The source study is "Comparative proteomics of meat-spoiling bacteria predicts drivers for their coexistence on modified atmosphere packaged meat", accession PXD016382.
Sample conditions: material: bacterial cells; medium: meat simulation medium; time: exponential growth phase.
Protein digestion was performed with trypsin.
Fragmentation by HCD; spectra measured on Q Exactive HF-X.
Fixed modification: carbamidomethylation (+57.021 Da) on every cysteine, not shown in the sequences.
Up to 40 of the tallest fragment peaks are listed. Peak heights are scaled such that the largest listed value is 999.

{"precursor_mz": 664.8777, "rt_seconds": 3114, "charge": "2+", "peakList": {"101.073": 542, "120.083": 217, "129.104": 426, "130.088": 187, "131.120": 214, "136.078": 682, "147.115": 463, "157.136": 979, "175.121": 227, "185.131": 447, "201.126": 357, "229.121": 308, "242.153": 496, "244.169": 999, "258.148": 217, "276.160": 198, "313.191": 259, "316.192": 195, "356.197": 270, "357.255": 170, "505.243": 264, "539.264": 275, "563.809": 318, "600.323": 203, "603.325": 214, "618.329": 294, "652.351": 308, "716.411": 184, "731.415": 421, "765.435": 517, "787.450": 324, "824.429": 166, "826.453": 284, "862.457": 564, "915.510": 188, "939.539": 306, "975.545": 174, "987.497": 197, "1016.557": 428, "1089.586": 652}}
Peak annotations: y1 +K at 147.115 | y2 +P at 244.169 | y3 +L at 357.255 | y5 +DM at 603.325 | y6 +L at 716.411 | y7 +A at 787.450 | y8 +Q at 915.510 | y9 +T at 1016.557 | b2 +AI at 185.131 | b3 +Q at 313.191 | y1-H2O at 129.104 | y1-NH3 at 130.088 | y10-H2O(2+) at 563.809 | b8-NH3 at 824.429 | a2 at 157.136 | immonium Q at 101.073
Candidate sequences:
1. AIQTQALDMLPK [99%]
Elemental formula: C58H101N15O18S; Calculated monoisotopic mass: 1327.7170 Da; Backbone bonds with an ion: 9 of 11; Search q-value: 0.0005; Measured neutral mass: 1327.741 Da